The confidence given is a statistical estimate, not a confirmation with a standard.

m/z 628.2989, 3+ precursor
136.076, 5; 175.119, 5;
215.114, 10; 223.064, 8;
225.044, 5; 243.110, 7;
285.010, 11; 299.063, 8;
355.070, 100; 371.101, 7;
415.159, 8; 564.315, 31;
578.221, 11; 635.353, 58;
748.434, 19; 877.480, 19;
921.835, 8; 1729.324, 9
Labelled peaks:
mz,ion
175.119,y1 +R
564.315,y4 +EIF
635.353,y5 +A
748.434,y6 +L
877.480,y7 +E
243.110,b2 +(+57.02)-NA
415.159,b4 +DG
578.221,b5 +Y
215.114,a2
136.076,imm Y
Sequence: (+57.02)-NADGYIDAEELAEIFR, probability 0.70
Observed mass: 1881.875 Da

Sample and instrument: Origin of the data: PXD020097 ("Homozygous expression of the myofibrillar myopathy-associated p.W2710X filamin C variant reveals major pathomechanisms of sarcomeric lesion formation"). The analysed material came from Mus musculus. The digestion used trypsin. Spectrometer: Q Exactive.